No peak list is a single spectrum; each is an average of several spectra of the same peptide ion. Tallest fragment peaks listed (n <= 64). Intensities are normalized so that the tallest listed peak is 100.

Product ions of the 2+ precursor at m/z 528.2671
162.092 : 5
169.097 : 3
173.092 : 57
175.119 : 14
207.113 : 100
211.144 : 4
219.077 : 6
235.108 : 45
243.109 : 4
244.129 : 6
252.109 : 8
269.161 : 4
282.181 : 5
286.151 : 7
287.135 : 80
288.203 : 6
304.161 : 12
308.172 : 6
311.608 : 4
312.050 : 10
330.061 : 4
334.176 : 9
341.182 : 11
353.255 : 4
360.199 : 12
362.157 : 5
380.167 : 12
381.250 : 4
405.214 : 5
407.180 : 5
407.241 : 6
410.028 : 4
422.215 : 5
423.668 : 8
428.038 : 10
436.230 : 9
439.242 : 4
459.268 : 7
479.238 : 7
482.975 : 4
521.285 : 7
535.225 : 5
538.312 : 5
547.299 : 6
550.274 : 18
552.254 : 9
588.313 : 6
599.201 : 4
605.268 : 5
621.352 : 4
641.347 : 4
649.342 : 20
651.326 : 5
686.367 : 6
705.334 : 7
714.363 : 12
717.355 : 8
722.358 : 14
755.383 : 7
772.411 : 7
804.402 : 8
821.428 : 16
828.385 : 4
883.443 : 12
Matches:
* SFVAVHNQPG: 0.99
Modified residues: none | Molecular formula: C47H70N14O14 | Theoretical neutral mass: 1054.5196 Da | Intensity explained: 49% | Source protein: Outer membrane protein Slp (slp, P37194) | Taxon: Escherichia coli
Interpreted peaks: y2 (173.09); y5 (552.25); y6 (651.33); y7 (722.36); y8 (821.43); b2 (235.11); b3 (334.18); b4 (405.21); b6 (641.35); b7 (755.38); b8 (883.44); y5-NH3 (535.23); y7-NH3 (705.33); y8-NH3 (804.40); a2 (207.11); internal NQ (243.11); internal HN (252.11); internal AVH (308.17); internal HNQ (380.17); internal VAVH (407.24); internal AVHN (422.22); internal VHNQ (479.24)

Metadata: Organism(s): Escherichia coli. Precursors were fragmented using HCD.